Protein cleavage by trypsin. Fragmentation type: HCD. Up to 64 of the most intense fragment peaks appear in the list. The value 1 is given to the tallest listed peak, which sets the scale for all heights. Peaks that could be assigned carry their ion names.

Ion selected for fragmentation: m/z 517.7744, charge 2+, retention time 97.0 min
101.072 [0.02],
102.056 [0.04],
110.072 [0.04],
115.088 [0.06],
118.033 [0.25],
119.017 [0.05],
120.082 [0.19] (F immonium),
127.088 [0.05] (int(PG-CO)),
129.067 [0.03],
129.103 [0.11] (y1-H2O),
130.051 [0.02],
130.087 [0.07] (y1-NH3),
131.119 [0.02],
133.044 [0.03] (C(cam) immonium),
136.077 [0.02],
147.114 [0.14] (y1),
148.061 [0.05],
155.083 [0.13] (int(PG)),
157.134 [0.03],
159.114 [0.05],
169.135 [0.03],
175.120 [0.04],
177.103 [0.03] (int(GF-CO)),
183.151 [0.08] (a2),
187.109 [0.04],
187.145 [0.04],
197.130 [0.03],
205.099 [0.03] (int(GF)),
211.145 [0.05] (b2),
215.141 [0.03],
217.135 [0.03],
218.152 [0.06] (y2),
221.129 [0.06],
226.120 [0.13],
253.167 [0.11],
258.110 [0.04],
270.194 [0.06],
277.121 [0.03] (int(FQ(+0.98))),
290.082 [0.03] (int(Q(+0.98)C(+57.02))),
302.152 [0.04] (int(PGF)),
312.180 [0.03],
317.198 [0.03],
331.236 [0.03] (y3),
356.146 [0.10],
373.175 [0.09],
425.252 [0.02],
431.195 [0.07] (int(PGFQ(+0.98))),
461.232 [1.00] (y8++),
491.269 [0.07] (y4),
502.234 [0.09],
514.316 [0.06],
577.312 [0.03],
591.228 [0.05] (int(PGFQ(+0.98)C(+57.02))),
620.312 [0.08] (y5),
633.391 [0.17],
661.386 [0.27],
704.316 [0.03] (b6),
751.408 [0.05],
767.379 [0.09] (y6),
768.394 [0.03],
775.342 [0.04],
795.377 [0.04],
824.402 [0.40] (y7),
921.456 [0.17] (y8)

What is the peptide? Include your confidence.
IPGFQ(+0.98)C(+57.02)LAK (99%)

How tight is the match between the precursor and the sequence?
Since the calculated m/z is 517.7706, the error works out to +7.3 ppm.

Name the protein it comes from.
Serine hydrolase RBBP9 (RBBP9, O75884), residues 34 to 42.

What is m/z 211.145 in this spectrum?
The m/z 211.145 peak is b2, meaning the first 2 residues (IP), charge 1+.

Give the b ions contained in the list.
b2 and b6.